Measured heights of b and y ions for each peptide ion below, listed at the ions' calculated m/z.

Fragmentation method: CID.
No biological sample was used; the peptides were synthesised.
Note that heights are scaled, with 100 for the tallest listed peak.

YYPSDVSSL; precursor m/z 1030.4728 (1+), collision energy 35
327.134	1	b2
405.234	1	y4
424.187	1	b3
511.219	1	b4
520.261	1	y5
607.293	1	y6
626.246	3	b5
704.346	100	y7
725.314	24	b6
812.346	9	b7
867.409	1	y8
899.378	10	b8

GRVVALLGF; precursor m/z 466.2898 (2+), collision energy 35
166.086	32	y1
206.637	1	b4++
214.130	1	b2
223.108	59	y2
242.156	1	b5++
313.198	2	b3
336.192	35	y3
355.240	8	b7++
383.750	25	b8++
412.267	8	b4
449.276	9	y4
483.304	8	b5
520.313	8	y5
596.388	44	b6
619.381	1	y6
709.472	100	b7
718.450	1	y7
766.493	52	b8

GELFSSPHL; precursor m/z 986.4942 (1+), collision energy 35
300.155	1	b3
366.214	100	y3
447.224	2	b4
453.246	7	y4
534.256	1	b5
540.278	27	y5
621.288	4	b6
687.346	26	y6
718.341	2	b7
800.430	68	y7
855.400	70	b8
929.473	2	y8

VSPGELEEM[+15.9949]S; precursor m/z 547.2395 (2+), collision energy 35
187.108	26	b2
253.085	4	y2
284.160	15	b3
341.182	6	b4
382.128	27	y3
470.225	67	b5
511.170	54	y4
583.309	72	b6
624.255	59	y5
712.351	58	b7
753.297	5	y6
810.319	4	y7
841.394	7	b8
907.371	100	y8
988.429	2	b9
994.403	2	y9

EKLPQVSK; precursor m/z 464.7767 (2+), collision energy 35
147.113	1	y1
231.140	1	y4++
234.145	8	y2
258.145	6	b2
279.666	1	y5++
333.213	5	y3
336.208	6	y6++
348.208	1	b6++
371.229	23	b3
391.724	1	b7++
400.255	16	y7++
558.325	100	y5
596.340	1	b5
671.409	57	y6
695.409	2	b6
782.441	3	b7
799.504	1	y7

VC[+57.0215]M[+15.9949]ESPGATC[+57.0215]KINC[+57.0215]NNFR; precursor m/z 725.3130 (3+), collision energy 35
218.619	1	y3++
260.106	7	b2
322.187	1	y2
407.142	2	b3
412.677	1	y6++
436.230	1	y3
469.219	1	y7++
533.267	2	y8++
536.184	4	b4
550.273	1	y4
613.282	2	y9++
619.254	1	b11++
623.216	5	b5
663.806	4	y10++
675.796	3	b12++
699.324	3	y11++
710.304	4	y5
727.835	1	y12++
732.818	1	b13++
776.361	67	y13++
777.291	18	b7
812.833	1	b14++
819.877	29	y14++
824.347	6	y6
848.328	2	b8
869.854	1	b15++
884.399	34	y15++
926.876	3	b16++
937.431	4	y7
949.375	7	b9
957.916	100	y16++
1000.410	1	b17++
1037.932	3	y17++
1065.526	1	y8
1109.406	1	b10
1225.557	1	y9
1237.501	1	b11
1326.604	1	y10
1350.585	1	b12
1464.628	1	b13

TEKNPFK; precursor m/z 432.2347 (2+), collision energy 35
147.113	15	y1
231.098	25	b2
237.121	1	b4++
253.142	4	y4++
294.181	6	y2
317.190	17	y5++
359.182	9	b6++
359.193	9	b3
381.711	6	y6++
391.234	28	y3
473.235	17	b4
505.277	35	y4
570.288	4	b5
633.372	100	y5
717.357	28	b6
762.414	6	y6

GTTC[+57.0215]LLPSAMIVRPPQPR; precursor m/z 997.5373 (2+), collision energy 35
400.230	1	y3
420.155	4	b4
497.283	16	y4
533.239	9	b5
547.319	7	y9++
594.336	100	y5
626.353	6	y11++
646.323	14	b6
674.880	34	y12++
731.422	24	y13++
743.376	13	b7
750.437	8	y6
830.408	39	b8
849.505	13	y7
861.955	3	b16++
918.503	30	y16++
962.589	29	y8
1032.485	7	b10
1093.630	9	y9
1145.569	8	b11
1164.667	47	y10
1244.638	4	b12
1251.699	5	y11
1348.752	75	y12
1400.739	61	b13
1461.836	4	y13
1574.920	4	y14
1594.844	2	b15
1722.903	13	b16
1734.951	2	y15
1819.956	7	b17

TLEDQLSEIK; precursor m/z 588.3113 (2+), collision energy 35
215.139	16	b2
260.197	6	y2
295.181	1	y5++
344.182	5	b3
359.211	1	y6++
389.239	6	y3
416.724	1	y7++
459.209	4	b4
476.271	20	y4
481.245	5	y8++
589.356	1	y5
700.351	9	b6
717.414	7	y6
787.383	3	b7
832.441	26	y7
916.426	6	b8
961.484	100	y8
1029.510	10	b9
1074.568	1	y9

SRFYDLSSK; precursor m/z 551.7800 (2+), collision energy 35
234.145	10	y2
244.140	2	b2
275.148	1	y5++
321.177	9	y3
335.153	1	b5++
391.209	1	b3
391.695	1	b6++
430.213	1	y7++
434.261	63	y4
435.211	11	b7++
478.727	1	b8++
508.264	1	y8++
554.272	1	b4
669.299	100	b5
712.351	3	y6
782.383	15	b6
859.420	6	y7
869.415	16	b7
956.447	12	b8

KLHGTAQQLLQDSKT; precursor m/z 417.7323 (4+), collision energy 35
120.066	1	y1
124.584	1	y2++
127.087	1	b3+++
146.094	1	b4+++
168.100	1	y3++
190.126	1	b3++
203.455	1	b6+++
218.637	1	b4++
225.613	1	y4++
242.186	1	b2
246.142	1	b7+++
248.160	1	y2
269.161	1	b5++
288.828	5	b8+++
289.643	11	y5++
304.679	1	b6++
335.193	4	y3
368.709	3	b7++
379.245	1	b3
402.727	2	y7++
406.903	10	b11+++
432.738	67	b8++
436.267	1	b4
450.219	19	y4
466.756	1	y8++
474.256	1	b13+++
476.248	1	y13+++
489.280	100	b9++
513.942	1	y14+++
516.955	6	b14+++
530.785	1	y9++
537.314	3	b5
545.822	21	b10++
566.304	1	y10++
578.278	65	y5
608.352	1	b6
609.851	2	b11++
645.338	1	y12++
667.365	1	b12++
691.362	13	y6
710.881	7	b13++
736.410	1	b7
774.928	1	b14++
804.446	1	y7
864.469	1	b8
932.505	1	y8
977.553	1	b9

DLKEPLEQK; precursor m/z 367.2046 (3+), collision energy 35
138.089	1	y2++
147.113	2	y1
179.110	1	b3++
202.611	3	y3++
229.118	11	b2
243.632	1	b4++
259.153	1	y4++
275.171	3	y2
292.158	5	b5++
307.679	6	y5++
348.700	10	b6++
357.213	2	b3
372.200	1	y6++
404.214	24	y3
413.221	2	b7++
436.248	100	y7++
477.251	2	b8++
486.256	4	b4
492.790	1	y8++
517.298	2	y4
583.309	9	b5
614.351	1	y5
696.393	1	b6
743.393	1	y6
825.435	1	b7

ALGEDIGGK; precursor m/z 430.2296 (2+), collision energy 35
147.113	1	y1
185.128	22	b2
187.624	1	y4++
204.134	1	y2
242.150	1	b3
245.137	1	y5++
261.156	2	y3
309.658	1	y6++
338.169	1	y7++
371.193	2	b4
374.240	3	y4
394.711	5	y8++
486.219	2	b5
489.267	4	y5
599.304	1	b6
618.309	2	y6
656.325	1	b7
675.331	100	y7
713.346	1	b8
788.415	1	y8

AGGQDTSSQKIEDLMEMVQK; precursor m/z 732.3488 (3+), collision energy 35
253.144	2	y4++
275.171	7	y2
314.146	12	b4
317.665	2	y5++
374.240	26	y3
383.185	7	y6++
429.173	15	b5
480.723	10	b10++
497.241	6	y8++
505.280	36	y4
530.221	19	b6
601.786	46	b12++
617.253	22	b7
618.304	26	y10++
634.323	73	y5
659.299	64	b13++
682.352	31	y11++
704.285	37	b8
715.842	80	b14++
746.381	16	y12++
765.363	99	y6
781.362	30	b15++
789.897	37	y13++
832.343	27	b9
833.413	100	y14++
845.883	29	b16++
878.447	28	y7
911.403	19	b17++
941.450	89	y16++
960.938	35	b18++
993.474	76	y8
1005.480	15	y17++
1024.967	69	b19++
1033.990	29	y18++
1073.522	13	b11
1122.517	37	y9
1202.565	8	b12
1235.601	5	y10
1317.592	5	b13
1430.676	3	b14
1561.716	2	b15
1821.799	1	b17